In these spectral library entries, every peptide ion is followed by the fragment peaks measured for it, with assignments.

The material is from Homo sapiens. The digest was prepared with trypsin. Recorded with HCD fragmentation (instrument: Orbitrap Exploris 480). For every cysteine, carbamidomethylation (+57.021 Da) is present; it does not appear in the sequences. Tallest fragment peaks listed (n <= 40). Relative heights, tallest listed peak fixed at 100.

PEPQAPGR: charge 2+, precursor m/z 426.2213
<pre>
(110.071, 6%)
(120.081, 10%)
(123.205, 4%)
(147.113, 11%)
(167.082, 9%)
(190.495, 4%)
(199.107, 37%) [a2+]
(216.734, 4%)
(226.118, 6%) [PQ internal]
(227.102, 24%) [b2+]
(260.195, 6%)
(304.660, 8%) [y6-NH3++]
(313.173, 48%) [y6++]
(329.192, 7%) [y3+]
(400.229, 13%) [y4+]
(528.286, 8%) [y5+]
(573.373, 4%)
(574.376, 5%)
(590.352, 6%)
(625.339, 100%) [y6+]
(634.413, 4%)
(754.386, 6%) [y7+]
</pre>
Match probability: 0.99